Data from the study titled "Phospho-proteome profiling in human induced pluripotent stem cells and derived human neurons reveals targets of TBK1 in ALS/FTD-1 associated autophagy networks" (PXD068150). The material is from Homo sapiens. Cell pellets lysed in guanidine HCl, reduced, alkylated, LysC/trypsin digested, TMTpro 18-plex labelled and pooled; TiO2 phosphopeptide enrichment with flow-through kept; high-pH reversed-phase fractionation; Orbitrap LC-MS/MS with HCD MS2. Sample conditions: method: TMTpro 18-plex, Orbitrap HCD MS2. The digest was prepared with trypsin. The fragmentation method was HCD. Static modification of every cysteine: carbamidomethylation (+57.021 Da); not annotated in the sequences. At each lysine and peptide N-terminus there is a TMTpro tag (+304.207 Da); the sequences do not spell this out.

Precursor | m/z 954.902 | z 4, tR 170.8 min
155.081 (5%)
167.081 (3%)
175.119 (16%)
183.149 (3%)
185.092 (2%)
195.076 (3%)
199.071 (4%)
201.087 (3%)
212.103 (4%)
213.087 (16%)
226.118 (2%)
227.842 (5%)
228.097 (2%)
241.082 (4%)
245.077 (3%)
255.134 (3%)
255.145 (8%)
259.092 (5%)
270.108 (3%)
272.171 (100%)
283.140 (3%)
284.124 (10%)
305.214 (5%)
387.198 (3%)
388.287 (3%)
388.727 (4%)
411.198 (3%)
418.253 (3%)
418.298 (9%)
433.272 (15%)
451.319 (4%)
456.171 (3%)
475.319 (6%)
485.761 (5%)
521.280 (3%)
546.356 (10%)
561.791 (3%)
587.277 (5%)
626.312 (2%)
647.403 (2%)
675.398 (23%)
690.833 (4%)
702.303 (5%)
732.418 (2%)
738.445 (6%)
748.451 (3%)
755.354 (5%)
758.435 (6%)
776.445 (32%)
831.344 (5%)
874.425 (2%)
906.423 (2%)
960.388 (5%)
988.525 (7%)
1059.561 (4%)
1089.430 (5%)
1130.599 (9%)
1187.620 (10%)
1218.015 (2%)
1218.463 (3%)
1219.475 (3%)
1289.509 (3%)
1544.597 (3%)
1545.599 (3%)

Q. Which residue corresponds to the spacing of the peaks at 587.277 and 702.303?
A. gap=115.026; residue=aspartate (D); residue mass=115.027

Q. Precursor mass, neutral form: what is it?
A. Neutral mass = 4 × (m/z − 1.00728) = 3815.579 Da.

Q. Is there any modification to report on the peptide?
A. Yes, the following: phosphorylation on S16 and phosphorylation on S21.

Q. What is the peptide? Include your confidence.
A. QLETPDAAGPGAGQAS[+79.9663]PLEGS[+79.9663]EAEEEEDAEDPR
How sure: 0.99

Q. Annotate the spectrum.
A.
155.081  int. GP
175.119  y1
185.092  int. PD-28
201.087  int. EA
212.103  int. GPG
213.087  int. PD
226.118  int. AGP
241.082  int. EE-18
245.077  int. ED
255.145  y2-17
259.092  int. EE
272.171  y2
283.140  int. AGPG
284.124  int. PDA
305.214  cleaved tag
387.198  y3
411.198  int. PGAGQ
433.272  b1
546.356  b2
587.277  y5
647.403  a3
675.398  b3
702.303  y6
748.451  a4
758.435  b4-18
776.445  b4
831.344  y7
960.388  y8
988.525  b6
1059.561  b7
1089.430  y9
1130.599  b8
1187.620  b9
1218.463  y10
1219.475  y10 13C
1289.509  y11
1544.597  y14-98
1545.599  y14-98 13C

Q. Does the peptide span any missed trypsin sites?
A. No site was missed.